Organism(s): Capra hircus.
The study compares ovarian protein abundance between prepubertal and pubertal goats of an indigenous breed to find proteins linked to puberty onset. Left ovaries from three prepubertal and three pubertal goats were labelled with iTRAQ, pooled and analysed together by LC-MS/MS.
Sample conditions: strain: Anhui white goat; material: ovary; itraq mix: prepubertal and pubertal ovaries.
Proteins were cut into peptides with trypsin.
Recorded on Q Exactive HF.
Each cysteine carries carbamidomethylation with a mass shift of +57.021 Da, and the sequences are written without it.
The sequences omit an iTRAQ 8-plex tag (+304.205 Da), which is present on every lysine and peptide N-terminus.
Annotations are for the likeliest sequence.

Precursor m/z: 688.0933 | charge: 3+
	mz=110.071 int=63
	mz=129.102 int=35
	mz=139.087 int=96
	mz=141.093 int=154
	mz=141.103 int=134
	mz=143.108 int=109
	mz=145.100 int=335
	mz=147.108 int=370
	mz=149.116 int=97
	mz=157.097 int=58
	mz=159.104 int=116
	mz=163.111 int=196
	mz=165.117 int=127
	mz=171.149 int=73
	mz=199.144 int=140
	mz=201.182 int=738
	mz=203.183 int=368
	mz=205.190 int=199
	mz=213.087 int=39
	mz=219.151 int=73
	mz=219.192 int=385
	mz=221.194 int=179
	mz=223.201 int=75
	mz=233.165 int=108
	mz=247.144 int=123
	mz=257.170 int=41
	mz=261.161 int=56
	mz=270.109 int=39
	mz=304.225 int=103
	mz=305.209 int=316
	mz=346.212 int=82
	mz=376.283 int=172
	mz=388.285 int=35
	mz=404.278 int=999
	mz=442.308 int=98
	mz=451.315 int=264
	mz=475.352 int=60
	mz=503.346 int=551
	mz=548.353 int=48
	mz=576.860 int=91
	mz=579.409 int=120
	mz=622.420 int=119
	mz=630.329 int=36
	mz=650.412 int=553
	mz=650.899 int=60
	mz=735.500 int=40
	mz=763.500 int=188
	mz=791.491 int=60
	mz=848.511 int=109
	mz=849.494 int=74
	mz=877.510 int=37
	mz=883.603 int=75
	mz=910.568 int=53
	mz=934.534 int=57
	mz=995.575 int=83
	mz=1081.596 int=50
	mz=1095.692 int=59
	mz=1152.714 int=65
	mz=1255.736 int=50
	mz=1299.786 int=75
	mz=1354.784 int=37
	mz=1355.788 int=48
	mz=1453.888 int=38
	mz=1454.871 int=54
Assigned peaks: 451.315 = y1 | 883.603 = y2 | 442.308 = y2^2+ | 1095.692 = y4 | 548.353 = y4^2+ | 1152.714 = y5 | 576.860 = y5^2+ | 1299.786 = y6 | 404.278 = b1 | 503.346 = b2 | 650.412 = b3 | 763.500 = b4 | 910.568 = b5 | 376.283 = a1 | 475.352 = a2 | 622.420 = a3 | 735.500 = a4 | 270.109 = int. GPD | 305.209 = intact tag
Interpretation: VVFIFGPDKK (prob. 99%)
Formula: C78[13C]21H160N21[15N]3O22
Monoisotopic mass: 2061.2755 Da
Precursor neutral mass: 2061.258 Da